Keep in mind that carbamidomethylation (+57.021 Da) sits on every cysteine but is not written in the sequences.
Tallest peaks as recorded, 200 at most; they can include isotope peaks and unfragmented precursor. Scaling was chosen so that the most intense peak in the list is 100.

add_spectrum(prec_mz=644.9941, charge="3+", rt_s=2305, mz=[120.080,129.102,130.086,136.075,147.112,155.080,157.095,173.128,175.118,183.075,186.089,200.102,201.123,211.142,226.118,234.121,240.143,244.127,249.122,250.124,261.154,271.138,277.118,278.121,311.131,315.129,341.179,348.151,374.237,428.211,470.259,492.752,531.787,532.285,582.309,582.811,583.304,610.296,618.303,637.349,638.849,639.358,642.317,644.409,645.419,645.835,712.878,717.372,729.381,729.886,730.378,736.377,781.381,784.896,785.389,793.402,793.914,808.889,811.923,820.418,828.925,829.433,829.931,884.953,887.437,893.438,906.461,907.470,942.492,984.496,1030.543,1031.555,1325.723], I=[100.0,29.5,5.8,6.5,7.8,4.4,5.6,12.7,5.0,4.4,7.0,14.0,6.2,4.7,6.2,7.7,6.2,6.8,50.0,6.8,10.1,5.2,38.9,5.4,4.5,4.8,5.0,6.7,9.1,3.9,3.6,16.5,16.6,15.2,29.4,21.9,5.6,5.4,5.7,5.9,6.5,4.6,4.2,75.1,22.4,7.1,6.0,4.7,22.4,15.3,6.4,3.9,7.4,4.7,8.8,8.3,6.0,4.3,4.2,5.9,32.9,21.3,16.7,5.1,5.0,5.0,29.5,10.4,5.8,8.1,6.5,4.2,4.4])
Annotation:
y1+ +K	147.112
y2+ +N	261.154
y3+ +L	374.237
y5+ +ED	618.303
y6+ +V	717.372
y9+ +ANK	1030.543
y13++	729.381
y14++ +Q	793.402
y15++ +A	828.925
y16++ +E	893.438
b2+ +FE	277.118
b3+ +A	348.151
y1-H2O+	129.102
y1-NH3+	130.086
y2-NH3+	244.127
y8-NH3+	942.492
y14-NH3++	784.896
y15-NH3++	820.418
a2+	249.122
internal AQ	200.102
internal AQA	271.138
internal ANE	315.129
internal ANEL	428.211
immonium F	120.080
a2+ isotope	250.124
b2+ isotope	278.121
y13++ isotope	729.886
y15++ isotope	829.433
y15++ 2nd isotope	829.931
y9+ isotope	1031.555
First choice: FEAQANELANKVEDLNK
Confidence: 0.99
Molecular formula: C83H133N23O30 | Monoisotopic mass: 1931.9589 Da | Precursor mass error: +0.8 ppm | Intensity explained: 52% | Cleavages seen: 10 of 16 | Measured neutral mass: 1931.960 Da

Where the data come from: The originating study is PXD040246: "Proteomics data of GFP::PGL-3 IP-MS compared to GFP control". Taxon: Caenorhabditis elegans. Recorded for this sample: material: embryos; treatment: heat stress (26 °C); extract: GFP-Trap immunoprecipitation. The proteins were cleaved with trypsin. How were the spectra acquired? On Orbitrap Exploris 480, using HCD.